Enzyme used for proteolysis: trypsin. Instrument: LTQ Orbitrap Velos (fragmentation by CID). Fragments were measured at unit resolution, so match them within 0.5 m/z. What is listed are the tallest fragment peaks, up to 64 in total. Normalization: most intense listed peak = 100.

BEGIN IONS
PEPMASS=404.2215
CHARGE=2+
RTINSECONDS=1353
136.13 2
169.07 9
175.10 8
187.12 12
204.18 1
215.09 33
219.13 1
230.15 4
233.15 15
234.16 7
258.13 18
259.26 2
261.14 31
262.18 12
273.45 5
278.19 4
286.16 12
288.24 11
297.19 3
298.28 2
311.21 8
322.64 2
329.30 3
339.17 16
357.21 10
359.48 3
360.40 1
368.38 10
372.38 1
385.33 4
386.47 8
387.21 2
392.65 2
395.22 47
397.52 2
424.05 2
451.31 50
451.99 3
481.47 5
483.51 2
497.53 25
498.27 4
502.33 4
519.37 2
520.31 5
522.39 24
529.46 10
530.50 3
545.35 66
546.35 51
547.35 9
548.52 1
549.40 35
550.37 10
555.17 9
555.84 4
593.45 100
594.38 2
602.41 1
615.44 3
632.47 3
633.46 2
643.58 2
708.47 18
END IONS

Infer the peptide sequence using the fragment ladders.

A neutral mass of 806.428 Da follows from the precursor at m/z 404.2215 with charge 2+.

y series, reading in from the C-terminus, initial value water plus a proton (19.018):
y1 175.10: +156.08 = R
y2 288.24: +113.14 = L/I
y3 451.31: +163.07 = Y
y4 522.39: +71.08 = A
y5 593.45: +71.06 = A
y6 708.47: +115.02 = D
From the end of the y ladder to the whole peptide (MH+): 98.97 = V

Start at 1.007 (a proton) and follow the b series from the N-terminus:
b2 215.09: +214.08 = a mass that would fit D + V, or L/I + T
b3 286.16: +71.07 = A
b4 357.21: +71.05 = A
b5 520.31: +163.10 = Y
MH+ - H2O - last b ion: 269.12 = a mass that would fit L/I + R

Record: peptide VDAAYIR, matched; mass 806.429 Da, calculated. These steps cannot tell L from I.

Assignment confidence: 99%
Annotated peaks: 593.45 y5; 451.31 y3; 395.22 prec-H2O++; 215.09 b2; 522.39 y4; 258.13 a3; 708.47 y6; 339.17 b4-H2O; 187.12 a2; 286.16 b3; 288.24 y2; 357.21 b4; 175.10 y1; 520.31 b5; 502.33 b5-H2O; 297.19 y5++; 615.44 b6-H2O; 136.13 Imm-Y; 594.38 y5 M+1